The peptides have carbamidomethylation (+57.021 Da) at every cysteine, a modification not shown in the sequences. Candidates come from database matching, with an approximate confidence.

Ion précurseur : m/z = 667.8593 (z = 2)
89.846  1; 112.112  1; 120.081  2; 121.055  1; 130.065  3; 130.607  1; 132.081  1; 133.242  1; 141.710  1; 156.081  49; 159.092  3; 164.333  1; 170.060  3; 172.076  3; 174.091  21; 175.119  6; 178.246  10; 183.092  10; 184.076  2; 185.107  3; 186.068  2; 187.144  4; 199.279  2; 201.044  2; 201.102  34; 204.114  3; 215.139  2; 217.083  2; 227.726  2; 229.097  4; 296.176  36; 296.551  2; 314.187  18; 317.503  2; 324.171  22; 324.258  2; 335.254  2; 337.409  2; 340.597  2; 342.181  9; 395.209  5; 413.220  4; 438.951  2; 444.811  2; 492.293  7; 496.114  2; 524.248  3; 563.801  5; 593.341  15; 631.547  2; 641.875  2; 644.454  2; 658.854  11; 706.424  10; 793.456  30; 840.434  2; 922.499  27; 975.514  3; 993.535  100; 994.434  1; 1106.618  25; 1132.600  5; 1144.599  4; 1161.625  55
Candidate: [Acetyl]-WLAESLTGFIR
P(correct): 85%
Other candidates: another sequence or form (15%)
Mods: acetylation on the N-terminus
Matched intensity: 57%
Bonds covered: 8 of 10
Residues the ladder does not order: G8-I10
Peak assignments: 993.535 [y9], 201.102 [a1], 793.456 [y7], 922.499 [y8], 1106.618 [y10], 324.171 [b2-H2O], 314.187 [a2], 593.341 [y5], 658.854 [p-H2O++], 706.424 [y6], 342.181 [b2], 492.293 [y4], 175.119 [y1], 395.209 [b3-H2O], 187.144 [LT-CO internal], 413.220 [b3], 229.097 [b1], 159.092 [Imm-W], 524.248 [b4-H2O], 215.139 [LT internal], 120.081 [Imm-F], 217.083 [ES internal]

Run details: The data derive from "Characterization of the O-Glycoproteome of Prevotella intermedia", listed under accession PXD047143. The sample was sourced from Prevotella intermedia ATCC 25611 = DSM 20706. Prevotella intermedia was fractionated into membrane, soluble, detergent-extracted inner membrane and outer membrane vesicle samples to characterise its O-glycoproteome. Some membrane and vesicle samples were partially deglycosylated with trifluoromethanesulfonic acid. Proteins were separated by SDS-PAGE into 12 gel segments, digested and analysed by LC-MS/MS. The digesting enzyme was trypsin. The data come from Orbitrap Fusion Lumos.